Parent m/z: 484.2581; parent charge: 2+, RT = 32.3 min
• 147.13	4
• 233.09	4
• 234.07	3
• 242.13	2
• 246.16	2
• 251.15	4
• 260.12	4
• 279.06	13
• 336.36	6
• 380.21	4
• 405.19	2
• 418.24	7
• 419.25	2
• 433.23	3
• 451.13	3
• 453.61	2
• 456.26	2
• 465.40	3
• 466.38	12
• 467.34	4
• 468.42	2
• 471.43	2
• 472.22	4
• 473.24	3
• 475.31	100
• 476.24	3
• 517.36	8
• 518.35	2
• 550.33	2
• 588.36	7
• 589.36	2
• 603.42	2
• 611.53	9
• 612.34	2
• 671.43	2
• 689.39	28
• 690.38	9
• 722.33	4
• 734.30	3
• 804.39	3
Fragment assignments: {"y1": 147.13, "y4": 418.24, "y5": 517.36, "y6": 588.36, "y7": 689.39, "y8": 804.39, "b2": 279.06, "b3": 380.21, "b4": 451.13, "b5": 550.33, "b7": 734.30, "y7-H2O": 671.43, "b4-H2O": 433.23, "a2": 251.15, "prec-H2O++": 475.31, "y4 M+1": 419.25, "y5 M+1": 518.35, "y6 M+1": 589.36, "y7 M+1": 690.38}
First choice: YDTAVAISK
Certainty: high
Alternatives: none
PTMs: none | Chemical formula: C43H70N10O15 | Calculated monoisotopic mass: 966.5022 Da | Precursor error: -0.6 ppm | Cleavages seen: 7 of 8 | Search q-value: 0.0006 | Residues the ladder does not order: A6-I7

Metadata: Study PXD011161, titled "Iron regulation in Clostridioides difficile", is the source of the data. The sample is from Clostridioides difficile 050-P50-2011. The enzyme used for digestion was trypsin. Tandem mass spectra were obtained on LTQ Orbitrap Elite by means of CID fragmentation. Fragments were measured at unit resolution, so match them within 0.5 m/z.